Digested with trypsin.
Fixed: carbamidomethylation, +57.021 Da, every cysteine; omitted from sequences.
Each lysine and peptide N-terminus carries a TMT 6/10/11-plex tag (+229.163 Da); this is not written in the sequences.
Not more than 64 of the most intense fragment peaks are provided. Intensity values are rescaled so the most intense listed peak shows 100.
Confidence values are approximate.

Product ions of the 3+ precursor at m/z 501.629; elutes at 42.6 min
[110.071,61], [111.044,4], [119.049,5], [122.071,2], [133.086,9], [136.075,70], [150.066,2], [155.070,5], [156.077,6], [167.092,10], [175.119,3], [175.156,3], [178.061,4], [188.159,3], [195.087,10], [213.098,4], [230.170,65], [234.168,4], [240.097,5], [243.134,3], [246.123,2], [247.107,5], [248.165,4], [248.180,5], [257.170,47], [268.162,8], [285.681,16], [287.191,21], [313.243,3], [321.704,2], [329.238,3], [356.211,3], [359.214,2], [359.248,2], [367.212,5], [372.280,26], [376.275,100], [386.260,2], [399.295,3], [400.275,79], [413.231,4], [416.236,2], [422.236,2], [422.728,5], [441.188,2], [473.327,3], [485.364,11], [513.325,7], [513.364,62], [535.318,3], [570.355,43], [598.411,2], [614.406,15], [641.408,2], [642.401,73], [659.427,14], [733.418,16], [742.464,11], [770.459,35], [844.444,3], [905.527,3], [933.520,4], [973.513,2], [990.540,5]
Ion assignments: 376.275: y1 +K, 257.170: y2(2+) +H, 570.355: y3 +G, 285.681: y3(2+), 733.418: y4 +Y, 367.212: y4(2+), 287.191: b1 +G, 400.275: b2 +I, 642.401: b4 +LE, 770.459: b5 +Q, 933.520: b6 +Y, 990.540: b7 +G, 359.248: y1-NH3, 844.444: y5-NH3, 422.728: y5-NH3(2+), 973.513: b7-NH3, 372.280: a2, 485.364: a3, 614.406: a4, 742.464: a5, 905.527: a6, 167.092: internal GH-CO, 195.087: internal GH, 243.134: internal LE, 110.071: imm. H, 136.075: imm. Y, 230.170: intact tag
Proposed sequence: GILEQYGHK [99%]
Modifications: only the fixed ones
Elemental formula: C63[13C]8H113N15[15N]2O18
Matched intensity: 78%
Backbone bonds with an ion: 7 of 8